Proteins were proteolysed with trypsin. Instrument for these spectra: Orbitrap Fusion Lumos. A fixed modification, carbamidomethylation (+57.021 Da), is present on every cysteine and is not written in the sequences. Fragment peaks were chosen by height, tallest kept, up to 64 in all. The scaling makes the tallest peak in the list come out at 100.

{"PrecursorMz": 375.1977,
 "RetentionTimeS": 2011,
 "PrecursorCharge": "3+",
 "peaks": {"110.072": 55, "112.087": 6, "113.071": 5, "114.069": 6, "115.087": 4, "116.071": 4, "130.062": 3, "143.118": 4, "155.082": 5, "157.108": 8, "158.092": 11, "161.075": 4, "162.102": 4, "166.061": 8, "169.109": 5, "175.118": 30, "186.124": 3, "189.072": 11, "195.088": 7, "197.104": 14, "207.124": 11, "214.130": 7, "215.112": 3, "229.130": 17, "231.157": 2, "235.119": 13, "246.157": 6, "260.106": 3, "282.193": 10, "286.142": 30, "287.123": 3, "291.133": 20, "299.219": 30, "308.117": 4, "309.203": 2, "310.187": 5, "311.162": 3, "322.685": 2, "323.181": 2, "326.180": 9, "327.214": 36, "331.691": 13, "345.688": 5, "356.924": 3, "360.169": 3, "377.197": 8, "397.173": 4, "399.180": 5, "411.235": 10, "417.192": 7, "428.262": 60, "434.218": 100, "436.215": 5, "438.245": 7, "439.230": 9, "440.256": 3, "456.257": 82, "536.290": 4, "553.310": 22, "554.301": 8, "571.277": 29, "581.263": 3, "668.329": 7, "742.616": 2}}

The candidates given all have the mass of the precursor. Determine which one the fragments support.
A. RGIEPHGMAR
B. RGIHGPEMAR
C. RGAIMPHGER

The answer is RGIEPHGMAR, option A.

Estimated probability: 0.99
Interpreted peaks:
110.072 → Imm-H
112.087 → Imm-R-NH3
157.108 → y1-H2O
158.092 → y1-NH3
175.118 → y1
195.088 → HG internal
197.104 → b2-NH3
207.124 → PH-CO internal
214.130 → b2
229.130 → y2-NH3
235.119 → PH internal
246.157 → y2
260.106 → GMA internal
286.142 → y5++
299.219 → a3
309.203 → b3-H2O
310.187 → b3-NH3
327.214 → b3
345.688 → b6++
360.169 → y3-NH3
377.197 → y3
417.192 → y4-NH3
428.262 → a4
434.218 → y4
438.245 → b4-H2O
439.230 → b4-NH3
456.257 → b4
553.310 → b5
571.277 → y5
668.329 → y6